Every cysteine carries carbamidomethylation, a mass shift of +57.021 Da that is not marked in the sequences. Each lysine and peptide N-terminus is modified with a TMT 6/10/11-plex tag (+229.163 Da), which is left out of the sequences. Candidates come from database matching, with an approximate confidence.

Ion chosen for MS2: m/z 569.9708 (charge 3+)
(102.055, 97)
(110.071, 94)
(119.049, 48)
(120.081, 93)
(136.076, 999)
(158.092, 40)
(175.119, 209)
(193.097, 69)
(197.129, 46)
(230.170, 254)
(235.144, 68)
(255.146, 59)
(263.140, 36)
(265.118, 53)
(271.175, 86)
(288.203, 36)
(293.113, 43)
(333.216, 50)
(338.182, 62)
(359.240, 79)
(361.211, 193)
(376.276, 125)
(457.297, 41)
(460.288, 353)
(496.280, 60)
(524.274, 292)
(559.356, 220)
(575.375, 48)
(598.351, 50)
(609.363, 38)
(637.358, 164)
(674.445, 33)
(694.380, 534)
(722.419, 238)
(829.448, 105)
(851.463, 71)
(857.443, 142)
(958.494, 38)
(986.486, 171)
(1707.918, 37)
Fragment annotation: 175.119 [y1], 288.203 [y2], 359.240 [y3], 460.288 [y4], 559.356 [y5], 722.419 [y6], 851.463 [y7], 361.211 [b1], 524.274 [b2], 637.358 [b3], 694.380 [b4], 857.443 [b5], 986.486 [b6], 158.092 [y1-NH3], 271.175 [y2-NH3], 333.216 [a1], 496.280 [a2], 609.363 [a3], 829.448 [a5], 958.494 [a6], 235.144 [internal YV-CO], 263.140 [internal YV], 265.118 [internal YE-CO], 293.113 [internal YE], 102.055 [imm. E], 136.076 [imm. Y], 230.170 [tag ion]
Best match: MYLGYEYVTAIR
Assignment confidence: 99%
PTMs: only the fixed ones
Molecular formula: C77[13C]4H123N16[15N]O21S
Calculated monoisotopic mass: 1706.8905 Da
Explained intensity: 85%
Backbone bonds with an ion: 11 of 11
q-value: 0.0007
Organism: Homo sapiens
Measured neutral mass: 1706.891 Da
Residues the ladder does not order: none

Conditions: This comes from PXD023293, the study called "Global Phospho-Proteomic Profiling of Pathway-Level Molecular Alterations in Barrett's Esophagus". Biological source: Homo sapiens. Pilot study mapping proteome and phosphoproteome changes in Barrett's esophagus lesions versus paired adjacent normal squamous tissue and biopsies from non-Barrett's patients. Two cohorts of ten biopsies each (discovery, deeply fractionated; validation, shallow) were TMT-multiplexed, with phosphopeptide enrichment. Recorded for this sample: material: esophageal biopsy; multiplexed: Barrett's esophagus, paired adjacent normal and non-Barrett's control biopsies. Enzymatic digestion was performed using trypsin. MS instrument: Q Exactive HF-X. The software merged each recognised isotope cluster into one peak at charge 1.